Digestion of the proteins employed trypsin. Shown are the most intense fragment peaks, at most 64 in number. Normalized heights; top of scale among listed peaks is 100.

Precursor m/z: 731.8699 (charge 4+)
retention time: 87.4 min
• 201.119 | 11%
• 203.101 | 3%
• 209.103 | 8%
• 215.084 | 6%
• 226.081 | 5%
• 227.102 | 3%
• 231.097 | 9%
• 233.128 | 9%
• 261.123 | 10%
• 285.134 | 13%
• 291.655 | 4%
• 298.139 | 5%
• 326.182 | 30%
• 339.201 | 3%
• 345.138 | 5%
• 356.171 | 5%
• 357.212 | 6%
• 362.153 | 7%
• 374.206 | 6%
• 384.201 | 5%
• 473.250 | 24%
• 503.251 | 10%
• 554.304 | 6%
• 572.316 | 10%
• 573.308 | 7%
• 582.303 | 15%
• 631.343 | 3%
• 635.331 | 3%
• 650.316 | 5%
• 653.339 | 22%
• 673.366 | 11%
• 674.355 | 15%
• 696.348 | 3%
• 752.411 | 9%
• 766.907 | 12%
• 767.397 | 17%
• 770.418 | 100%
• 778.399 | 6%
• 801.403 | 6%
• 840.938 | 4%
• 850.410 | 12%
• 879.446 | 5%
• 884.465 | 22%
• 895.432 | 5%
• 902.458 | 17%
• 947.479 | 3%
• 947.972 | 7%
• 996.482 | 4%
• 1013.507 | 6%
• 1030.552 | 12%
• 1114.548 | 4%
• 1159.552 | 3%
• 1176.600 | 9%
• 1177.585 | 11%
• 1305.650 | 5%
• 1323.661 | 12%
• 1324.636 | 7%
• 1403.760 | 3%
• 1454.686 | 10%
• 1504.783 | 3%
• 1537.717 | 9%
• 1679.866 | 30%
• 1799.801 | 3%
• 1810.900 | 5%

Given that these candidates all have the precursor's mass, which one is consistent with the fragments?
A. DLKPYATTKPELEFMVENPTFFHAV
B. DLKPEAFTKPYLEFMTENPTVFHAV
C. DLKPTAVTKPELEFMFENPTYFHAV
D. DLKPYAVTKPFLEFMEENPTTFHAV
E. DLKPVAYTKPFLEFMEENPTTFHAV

The answer is B.

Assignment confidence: 99%
Peak annotations: 203.101 = int(TE-28), 209.103 = int(HA), 227.102 = int(PE), 231.097 = int(TE), 233.128 = int(PY-28), 261.123 = int(PY), 285.134 = int(FH), 298.139 = int(PEA), 326.182 = y3, 339.201 = b3-18, 345.138 = int(TEN), 356.171 = int(FHA), 357.212 = b3, 374.206 = int(PYL), 384.201 = int(VFH), 473.250 = y4, 503.251 = int(PYLE), 572.316 = y5, 582.303 = int(PTVFH), 650.316 = int(PYLEF), 653.339 = int(PTVFHA), 673.366 = y6, 752.411 = y7-18, 766.907 = b13^2+, 770.418 = y7, 801.403 = b7, 884.465 = y8, 902.458 = b8, 947.479 = b16-18^2+, 947.972 = y16^2+, 996.482 = y9-17, 1013.507 = y9, 1030.552 = b9, 1114.548 = y10, 1403.760 = b12, 1679.866 = b14, 1810.900 = b15